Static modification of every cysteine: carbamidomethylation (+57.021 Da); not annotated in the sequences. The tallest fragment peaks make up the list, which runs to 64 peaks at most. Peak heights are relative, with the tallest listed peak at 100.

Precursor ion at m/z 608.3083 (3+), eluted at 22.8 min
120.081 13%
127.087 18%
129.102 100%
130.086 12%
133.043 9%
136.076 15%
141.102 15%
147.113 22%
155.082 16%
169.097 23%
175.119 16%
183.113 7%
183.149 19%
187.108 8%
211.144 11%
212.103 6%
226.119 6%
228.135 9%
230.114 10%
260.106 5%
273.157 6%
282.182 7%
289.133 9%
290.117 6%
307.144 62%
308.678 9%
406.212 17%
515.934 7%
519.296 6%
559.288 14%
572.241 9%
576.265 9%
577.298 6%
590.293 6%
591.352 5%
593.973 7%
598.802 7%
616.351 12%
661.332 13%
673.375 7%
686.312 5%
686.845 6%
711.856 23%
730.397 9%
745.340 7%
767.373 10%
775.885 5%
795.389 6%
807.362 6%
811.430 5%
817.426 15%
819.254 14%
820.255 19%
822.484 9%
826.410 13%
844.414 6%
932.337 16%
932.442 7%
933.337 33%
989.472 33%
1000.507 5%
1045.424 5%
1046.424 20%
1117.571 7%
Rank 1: (+43.01)-KTQTGFKGDSGGPLVCK (99%)
Modifications: carbamylation on the N-terminus; Formula: C77H127N23O26S; Mass error: -0.7 ppm; Backbone bonds with an ion: 16 of 16; Protein's organism: Homo sapiens; Measured neutral mass: 1821.903 Da; Residues whose order the peaks leave open: none
Explained peaks: [(120.081, "imm. F"), (129.102, "y1-H2O"), (130.086, "y1-NH3"), (133.043, "imm. C(cam)"), (147.113, "y1"), (212.103, "internal GGP"), (273.157, "b2"), (289.133, "y2-H2O"), (290.117, "y2-NH3"), (307.144, "y2"), (308.678, "y5 2+"), (406.212, "y3"), (519.296, "y4"), (559.288, "b5"), (616.351, "y5"), (661.332, "y13 2+"), (673.375, "y6"), (711.856, "y14 2+"), (730.397, "y7"), (767.373, "y15-NH3 2+"), (775.885, "y15 2+"), (817.426, "y8"), (826.410, "y16 2+"), (932.442, "y9"), (989.472, "y10"), (1117.571, "y11")]

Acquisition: The sample was taken from Homo sapiens. The sample: clinical group: histologically normal; time: adult; material: natural killer cells; extract: basic reversed-phase peptide fractionation; method: basic reversed-phase fractionation, LTQ Orbitrap Elite; fraction: 23. The digesting enzyme was trypsin. Fragmentation was carried out by HCD.